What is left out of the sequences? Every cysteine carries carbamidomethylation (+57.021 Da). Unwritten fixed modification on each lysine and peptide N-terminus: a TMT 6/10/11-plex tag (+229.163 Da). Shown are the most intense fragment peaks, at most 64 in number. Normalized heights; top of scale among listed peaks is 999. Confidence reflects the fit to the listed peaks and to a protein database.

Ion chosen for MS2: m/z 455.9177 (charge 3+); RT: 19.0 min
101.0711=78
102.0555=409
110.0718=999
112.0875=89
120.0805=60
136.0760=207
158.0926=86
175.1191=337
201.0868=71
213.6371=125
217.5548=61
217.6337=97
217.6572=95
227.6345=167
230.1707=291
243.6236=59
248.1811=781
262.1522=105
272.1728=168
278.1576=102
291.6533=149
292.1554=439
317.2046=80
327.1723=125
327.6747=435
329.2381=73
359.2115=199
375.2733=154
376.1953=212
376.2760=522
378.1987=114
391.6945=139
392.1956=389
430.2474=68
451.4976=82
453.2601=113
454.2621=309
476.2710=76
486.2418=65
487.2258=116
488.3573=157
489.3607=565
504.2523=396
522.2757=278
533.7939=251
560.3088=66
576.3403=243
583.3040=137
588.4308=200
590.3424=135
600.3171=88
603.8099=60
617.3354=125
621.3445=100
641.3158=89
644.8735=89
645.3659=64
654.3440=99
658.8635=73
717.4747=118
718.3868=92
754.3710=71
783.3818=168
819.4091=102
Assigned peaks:
175.1191 → y1
560.3088 → y5
617.3354 → y6
718.3868 → y7
329.2381 → b1
476.2710 → b2
158.0926 → y1-NH3
600.3171 → y6-NH3
112.0875 → immonium R-NH3
230.1707 → intact tag
Best candidate: VM(+15.99)ATTGGTNLR
Match probability: 90%
PTMs: oxidation on M2
Calculated monoisotopic mass: 1364.7285 Da
Share of listed intensity explained: 11%
Backbone bonds with an ion: 6 of 10
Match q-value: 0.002
Observed mass: 1364.731 Da
Order taken from the database: A3-T4, G7-L10

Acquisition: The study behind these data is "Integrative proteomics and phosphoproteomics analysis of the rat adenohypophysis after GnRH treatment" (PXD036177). Origin (species): Rattus norvegicus. Sample details: material: adenohypophysis; multiplexed conditions: negative control and GnRH (gonadorelin) treated. Proteins were digested with trypsin. The instrument in this experiment was Q Exactive HF; ions were fragmented by HCD.